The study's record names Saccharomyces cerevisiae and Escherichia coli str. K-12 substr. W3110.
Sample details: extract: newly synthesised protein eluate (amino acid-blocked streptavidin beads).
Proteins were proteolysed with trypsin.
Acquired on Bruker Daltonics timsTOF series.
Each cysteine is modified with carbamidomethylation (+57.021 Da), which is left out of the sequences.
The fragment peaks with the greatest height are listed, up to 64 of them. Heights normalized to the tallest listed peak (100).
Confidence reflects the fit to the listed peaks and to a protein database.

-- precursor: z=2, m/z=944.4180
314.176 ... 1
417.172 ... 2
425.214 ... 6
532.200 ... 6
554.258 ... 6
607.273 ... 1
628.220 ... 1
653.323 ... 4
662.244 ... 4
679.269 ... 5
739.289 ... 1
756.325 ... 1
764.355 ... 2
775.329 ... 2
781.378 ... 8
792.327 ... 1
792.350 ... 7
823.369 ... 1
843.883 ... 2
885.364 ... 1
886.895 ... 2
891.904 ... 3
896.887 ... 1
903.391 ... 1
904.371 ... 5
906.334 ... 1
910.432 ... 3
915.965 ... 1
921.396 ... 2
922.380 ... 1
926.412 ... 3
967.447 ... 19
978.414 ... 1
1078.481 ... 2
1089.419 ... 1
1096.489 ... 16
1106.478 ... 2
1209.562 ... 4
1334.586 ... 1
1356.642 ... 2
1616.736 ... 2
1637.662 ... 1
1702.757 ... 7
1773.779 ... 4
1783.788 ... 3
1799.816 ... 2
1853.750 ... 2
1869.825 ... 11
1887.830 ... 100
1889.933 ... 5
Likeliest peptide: NAGSSDFLEGEQVEYSR [secure, 99%]
Calculated monoisotopic mass: 1886.8282 Da
Explained intensity: 81%
Bond coverage: 13 of 16
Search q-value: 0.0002
Protein: DNA-directed RNA polymerase subunit beta' (rpoC, P0A8T8)
Position in protein: 1268-1284
Protein's organism: Escherichia coli
Neutral mass: 1886.821 Da
Peptide ends: one end was not made by the enzyme
Order not shown by the fragments: Y15-R17
Ion assignments:
precursor: 1887.830
y8: 967.447
y9: 1096.489
y6: 781.378
y15: 1702.757
b8: 792.350
b6: 532.200
y4: 554.258
y3: 425.214
b9-NH3: 904.371
b7: 679.269
y16: 1773.779
y10: 1209.562
b7-NH3: 662.244
y5: 653.323
y7: 910.432
b8-NH3: 775.329
b9: 921.396
y11: 1356.642
y9-H2O: 1078.481
y6-NH3: 764.355
b5: 417.172
b13: 1334.586
b9-H2O: 903.391
y14²⁺: 823.369
b10: 978.414